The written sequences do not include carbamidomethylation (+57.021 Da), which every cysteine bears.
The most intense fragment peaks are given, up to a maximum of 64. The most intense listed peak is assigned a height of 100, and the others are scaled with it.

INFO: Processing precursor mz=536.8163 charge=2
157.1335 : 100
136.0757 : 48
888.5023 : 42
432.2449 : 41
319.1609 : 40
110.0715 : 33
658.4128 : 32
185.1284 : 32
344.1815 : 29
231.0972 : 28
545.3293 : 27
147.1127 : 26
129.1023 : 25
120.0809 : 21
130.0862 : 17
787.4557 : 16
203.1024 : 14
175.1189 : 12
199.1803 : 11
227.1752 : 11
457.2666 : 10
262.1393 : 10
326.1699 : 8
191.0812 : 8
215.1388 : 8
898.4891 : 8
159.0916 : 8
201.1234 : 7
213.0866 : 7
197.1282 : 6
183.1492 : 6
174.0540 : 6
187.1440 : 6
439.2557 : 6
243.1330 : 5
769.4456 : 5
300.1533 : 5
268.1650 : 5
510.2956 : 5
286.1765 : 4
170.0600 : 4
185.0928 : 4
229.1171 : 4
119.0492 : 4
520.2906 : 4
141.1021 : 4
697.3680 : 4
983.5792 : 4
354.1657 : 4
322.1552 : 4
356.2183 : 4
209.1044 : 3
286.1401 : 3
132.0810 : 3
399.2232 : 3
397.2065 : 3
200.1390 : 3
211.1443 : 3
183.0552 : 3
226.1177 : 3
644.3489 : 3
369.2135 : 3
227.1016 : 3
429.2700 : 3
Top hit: ALTELLLGDK
Conf.: 99%
Alternative assignments: n/a
Mods: none | Calculated monoisotopic mass: 1071.6176 Da | Precursor error: +0.4 ppm | Bonds covered: 8 of 9 | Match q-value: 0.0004 | Observed mass: 1071.618 Da
Peak identities:
157.1335 : 100 = a2+
136.0757 : 48 = ?
888.5023 : 42 = y8+
432.2449 : 41 = y4+
319.1609 : 40 = y3+
110.0715 : 33 = ?
658.4128 : 32 = y6+
185.1284 : 32 = b2+
344.1815 : 29 = int(LTE)
231.0972 : 28 = int(TE)
545.3293 : 27 = y5+
147.1127 : 26 = y1+
129.1023 : 25 = y1-H2O+
120.0809 : 21 = ?
130.0862 : 17 = y1-NH3+
787.4557 : 16 = y7+
203.1024 : 14 = int(TE-CO)
175.1189 : 12 = ?
199.1803 : 11 = int(LL-CO)
227.1752 : 11 = int(LL)
457.2666 : 10 = int(LTEL)
262.1393 : 10 = y2+
326.1699 : 8 = int(LTE-H2O)
191.0812 : 8 = ?
215.1388 : 8 = int(LT)
898.4891 : 8 = ?
159.0916 : 8 = ?
201.1234 : 7 = ?
213.0866 : 7 = int(TE-H2O)
197.1282 : 6 = int(LT-H2O)
183.1492 : 6 = ?
174.0540 : 6 = ?
187.1440 : 6 = int(LT-CO)
439.2557 : 6 = ?
243.1330 : 5 = int(EL)
769.4456 : 5 = y7-H2O+
300.1533 : 5 = ?
268.1650 : 5 = b3-H2O+
510.2956 : 5 = b5-H2O+
286.1765 : 4 = b3+
170.0600 : 4 = ?
185.0928 : 4 = ?
229.1171 : 4 = ?
119.0492 : 4 = ?
520.2906 : 4 = ?
141.1021 : 4 = ?
697.3680 : 4 = ?
983.5792 : 4 = y9-H2O+
354.1657 : 4 = ?
322.1552 : 4 = ?
356.2183 : 4 = int(ELL)
209.1044 : 3 = ?
286.1401 : 3 = int(LGD)
132.0810 : 3 = ?
399.2232 : 3 = int(LLGD)
397.2065 : 3 = b4-H2O+
200.1390 : 3 = ?
211.1443 : 3 = ?
183.0552 : 3 = ?
226.1177 : 3 = ?
644.3489 : 3 = ?
369.2135 : 3 = ?
227.1016 : 3 = ?
429.2700 : 3 = ?

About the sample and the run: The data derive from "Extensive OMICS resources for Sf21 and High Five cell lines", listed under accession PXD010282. Organisms in this study: Spodoptera frugiperda and Trichoplusia ni. Proteogenomic resource study building genome assemblies and gene predictions for the insect cell lines Sf21 (Spodoptera frugiperda) and High Five (Trichoplusia ni). Deep proteomes of each cell line were acquired to validate predicted genes; there is no experimental treatment. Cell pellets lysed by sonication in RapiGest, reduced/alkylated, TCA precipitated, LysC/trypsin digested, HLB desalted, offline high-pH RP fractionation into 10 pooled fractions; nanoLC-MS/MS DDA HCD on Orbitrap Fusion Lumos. Recorded for this sample: strain: Sf21; material: cells; extract: tryptic peptides, high pH reversed-phase prefractionated; method: MaxQuant Andromeda peak list, HCD FTMS. The proteins had been digested by trypsin. Charge deconvolution was applied to those fragments whose charge was readable.